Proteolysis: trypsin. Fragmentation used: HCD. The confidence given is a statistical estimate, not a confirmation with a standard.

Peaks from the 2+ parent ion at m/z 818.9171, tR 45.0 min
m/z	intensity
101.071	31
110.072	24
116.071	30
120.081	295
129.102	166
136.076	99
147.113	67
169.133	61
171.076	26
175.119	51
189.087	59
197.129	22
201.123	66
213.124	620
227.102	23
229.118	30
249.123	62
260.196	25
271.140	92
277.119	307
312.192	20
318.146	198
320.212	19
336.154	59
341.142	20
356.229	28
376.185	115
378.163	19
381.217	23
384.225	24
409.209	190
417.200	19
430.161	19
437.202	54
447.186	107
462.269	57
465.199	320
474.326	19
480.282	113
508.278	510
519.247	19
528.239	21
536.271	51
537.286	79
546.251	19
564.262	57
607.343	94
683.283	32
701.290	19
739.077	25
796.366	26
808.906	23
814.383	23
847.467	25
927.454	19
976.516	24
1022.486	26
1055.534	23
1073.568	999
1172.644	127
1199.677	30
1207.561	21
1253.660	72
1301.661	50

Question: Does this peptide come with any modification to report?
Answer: No reportable modification.

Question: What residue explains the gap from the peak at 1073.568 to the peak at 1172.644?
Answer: Measured gap 99.076 versus residue mass 99.068: a match to valine (V).

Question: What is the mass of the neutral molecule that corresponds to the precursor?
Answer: 1635.820 Da, obtained as 2 × (m/z − 1.00728).

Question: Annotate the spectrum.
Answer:
- 147.113: y1+
- 260.196: y2+
- 474.326: y4+
- 847.467: y7+
- 976.516: y8+
- 1073.568: y9+
- 537.286: y9++
- 1172.644: y10+
- 1301.661: y11+
- 189.087: b2+
- 336.154: b3+
- 465.199: b4+
- 564.262: b5+
- 129.102: y1-H2O+
- 1055.534: y9-H2O+
- 171.076: b2-H2O+
- 318.146: b3-H2O+
- 447.186: b4-H2O+
- 546.251: b5-H2O+
- 437.202: a4+
- 536.271: a5+
- 169.133: internal VP-CO
- 197.129: internal VP
- 201.123: internal EV-CO
- 227.102: internal PE
- 229.118: internal EV
- 249.123: internal TF
- 277.119: internal FE
- 341.142: internal PEN
- 376.185: internal FEV
- 378.163: internal TFE
- 701.290: internal PENQMT
- 101.071: imm. Q
- 120.081: imm. F

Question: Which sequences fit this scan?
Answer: STFEVPENQMTILK (0.99)

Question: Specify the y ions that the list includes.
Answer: y1, y2, y4, y7, y8, y9, y10 and y11.

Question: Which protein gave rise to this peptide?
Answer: Breast cancer type 2 susceptibility protein (BRCA2, P51587), residues 1140 to 1153.

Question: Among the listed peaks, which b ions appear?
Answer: b2, b3, b4 and b5.